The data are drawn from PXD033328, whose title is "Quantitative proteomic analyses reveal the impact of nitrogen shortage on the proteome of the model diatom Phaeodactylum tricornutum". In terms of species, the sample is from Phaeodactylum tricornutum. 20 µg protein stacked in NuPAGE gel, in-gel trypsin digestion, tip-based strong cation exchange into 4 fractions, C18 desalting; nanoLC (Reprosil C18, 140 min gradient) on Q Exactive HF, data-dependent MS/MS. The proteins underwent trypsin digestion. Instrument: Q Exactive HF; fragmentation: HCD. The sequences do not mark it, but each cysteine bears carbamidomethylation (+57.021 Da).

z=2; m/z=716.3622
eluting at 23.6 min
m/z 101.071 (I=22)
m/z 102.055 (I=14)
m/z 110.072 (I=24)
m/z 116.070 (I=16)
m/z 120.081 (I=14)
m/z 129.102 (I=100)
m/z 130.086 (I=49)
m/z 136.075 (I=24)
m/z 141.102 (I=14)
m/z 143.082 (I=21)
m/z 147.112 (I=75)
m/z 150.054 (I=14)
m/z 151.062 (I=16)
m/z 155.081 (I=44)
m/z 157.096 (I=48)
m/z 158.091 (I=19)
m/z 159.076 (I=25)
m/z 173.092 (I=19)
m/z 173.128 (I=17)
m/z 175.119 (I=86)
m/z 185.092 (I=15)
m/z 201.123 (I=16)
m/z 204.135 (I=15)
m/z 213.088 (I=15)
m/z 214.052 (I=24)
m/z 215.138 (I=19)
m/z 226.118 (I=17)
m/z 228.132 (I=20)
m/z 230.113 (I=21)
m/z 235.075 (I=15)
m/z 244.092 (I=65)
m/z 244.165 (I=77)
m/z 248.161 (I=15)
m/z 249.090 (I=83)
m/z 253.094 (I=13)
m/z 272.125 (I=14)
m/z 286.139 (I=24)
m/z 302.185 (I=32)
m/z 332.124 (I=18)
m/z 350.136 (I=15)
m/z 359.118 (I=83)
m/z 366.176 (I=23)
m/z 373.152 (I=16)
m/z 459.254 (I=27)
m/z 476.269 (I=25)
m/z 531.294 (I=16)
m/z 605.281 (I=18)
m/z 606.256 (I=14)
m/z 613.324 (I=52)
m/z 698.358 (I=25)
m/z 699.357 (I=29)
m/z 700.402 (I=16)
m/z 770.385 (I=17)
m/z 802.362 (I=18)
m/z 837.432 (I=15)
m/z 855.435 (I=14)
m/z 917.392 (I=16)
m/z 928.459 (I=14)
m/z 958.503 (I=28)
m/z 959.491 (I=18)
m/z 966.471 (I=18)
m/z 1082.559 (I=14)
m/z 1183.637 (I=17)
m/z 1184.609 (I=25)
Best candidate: TM(ox)TVQEIHDITK
Reliability: confident
Runners-up: -
Calculated mass: 1430.7075 Da; Precursor error: +1.6 ppm; Matched intensity: 36%; Bond coverage: 6 of 11; Protein match: Carbamoyl phosphate synthase arginine-specific large chain (PHATRDRAFT_24195, B7GEG8); Taxon: Phaeodactylum tricornutum; Measured neutral mass: 1430.710 Da
Marked peaks: 129.10 -> y1-18; 249.09 -> b2; 147.11 -> y1; 613.32 -> y5; 130.09 -> y1-17; 476.27 -> y4; 286.14 -> b3-64; 110.07 -> Imm-H; 366.18 -> int IHD; 101.07 -> Imm-Q; 802.36 -> b7-17; 966.47 -> y8-17; 332.12 -> b3-18; 1183.64 -> y10; 350.14 -> b3; 837.43 -> y7-18; 185.09 -> b2-64; 248.16 -> y2; 102.06 -> Imm-E